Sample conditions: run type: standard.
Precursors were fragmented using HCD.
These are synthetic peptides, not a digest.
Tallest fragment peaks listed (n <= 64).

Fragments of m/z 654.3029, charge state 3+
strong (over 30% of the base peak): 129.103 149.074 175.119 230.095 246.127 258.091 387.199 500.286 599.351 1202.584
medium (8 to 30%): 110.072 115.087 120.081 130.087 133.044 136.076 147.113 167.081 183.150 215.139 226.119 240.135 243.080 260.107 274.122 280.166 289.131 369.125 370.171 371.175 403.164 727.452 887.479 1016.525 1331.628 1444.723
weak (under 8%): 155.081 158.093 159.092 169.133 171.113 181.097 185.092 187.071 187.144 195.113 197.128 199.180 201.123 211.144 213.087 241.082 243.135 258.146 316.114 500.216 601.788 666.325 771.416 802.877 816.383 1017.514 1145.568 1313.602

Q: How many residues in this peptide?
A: It contains 16 residues.

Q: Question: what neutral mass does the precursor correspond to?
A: That works out to 1959.887 Da: (m/z − 1.00728) × 3.

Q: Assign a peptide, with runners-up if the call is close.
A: MQPC(cam)LEGEEC(cam)KVLPDR (99%)

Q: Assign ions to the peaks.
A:
133.044  immonium C(cam)
158.093  y1-NH3+
175.119  y1+
243.080  b2-NH3+
260.107  b2+
316.114  int EGE
370.171  y3-NH3+
371.175  int PC(cam)L
387.199  y3+
403.164  int C(cam)LE
500.216  int PC(cam)LE
500.286  y4+
599.351  y5+
601.788  y10++
666.325  y11++
727.452  y6+
802.877  y13++
887.479  y7+
1016.525  y8+
1145.568  y9+
1202.584  y10+
1313.602  y11-H2O+
1331.628  y11+
1444.723  y12+

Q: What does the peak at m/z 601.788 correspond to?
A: That peak, m/z 601.788, is y10++: the last 10 residues (GEECKVLPDR), charge 2+.